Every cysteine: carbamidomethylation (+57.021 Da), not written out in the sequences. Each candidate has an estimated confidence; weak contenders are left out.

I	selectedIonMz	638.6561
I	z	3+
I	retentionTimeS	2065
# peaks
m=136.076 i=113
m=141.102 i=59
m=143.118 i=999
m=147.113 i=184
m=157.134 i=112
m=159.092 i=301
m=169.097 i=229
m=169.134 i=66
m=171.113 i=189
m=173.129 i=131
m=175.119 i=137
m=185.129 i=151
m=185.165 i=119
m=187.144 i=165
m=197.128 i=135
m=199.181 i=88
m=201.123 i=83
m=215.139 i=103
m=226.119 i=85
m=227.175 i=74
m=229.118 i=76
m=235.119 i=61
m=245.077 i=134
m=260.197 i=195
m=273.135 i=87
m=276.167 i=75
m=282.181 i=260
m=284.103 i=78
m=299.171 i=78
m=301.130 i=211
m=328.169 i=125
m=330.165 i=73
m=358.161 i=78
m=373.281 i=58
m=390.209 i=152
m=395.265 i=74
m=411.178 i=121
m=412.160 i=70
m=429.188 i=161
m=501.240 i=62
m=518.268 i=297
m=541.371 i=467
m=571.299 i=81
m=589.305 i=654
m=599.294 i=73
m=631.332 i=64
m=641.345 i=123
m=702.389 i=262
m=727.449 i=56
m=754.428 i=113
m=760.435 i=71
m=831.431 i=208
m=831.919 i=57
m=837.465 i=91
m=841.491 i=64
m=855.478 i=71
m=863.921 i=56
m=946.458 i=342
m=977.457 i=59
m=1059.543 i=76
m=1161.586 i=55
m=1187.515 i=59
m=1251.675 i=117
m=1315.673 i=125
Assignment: GIQYHPETM[Oxidation]NWPAILK (confident, 99%)
Mods: oxidation on M9
Calculated monoisotopic mass: 1912.9506 Da
Intensity explained: 41%
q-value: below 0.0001
Protein: Histidine biosynthesis bifunctional protein HisB (hisB, B6EJ90)
Protein positions: 147-162
Species: Aliivibrio salmonicida
Ions assigned: 136.08 (immonium Y) | 143.12 (a(2)) | 147.11 (y(1)) | 159.09 (immonium W) | 171.11 (b(2)) | 187.14 (y(3)(2+)) | 260.20 (y(2)) | 282.18 (int(PAI)) | 299.17 (b(3)) | 373.28 (y(3)) | 395.27 (int(PAIL)) | 429.19 (int(QYH)) | 541.37 (y(5)) | 571.30 (a(5)) | 599.29 (b(5)) | 727.45 (y(6)) | 841.49 (y(7)) | 863.92 (y(14)-17(2+)) | 1187.52 (b(10)) | 1251.68 (y(11)-64) | 1315.67 (y(11))

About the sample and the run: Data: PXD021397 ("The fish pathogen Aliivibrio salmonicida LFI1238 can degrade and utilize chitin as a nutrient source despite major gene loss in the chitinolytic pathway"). The origin of the sample is Aliivibrio salmonicida LFI1238. Conditions of this sample: strain: LFI1238; medium: minimal medium with 1% beta-chitin as sole carbon source; time: mid-exponential phase. Digestion: trypsin. How were the spectra acquired? On Q Exactive, using HCD.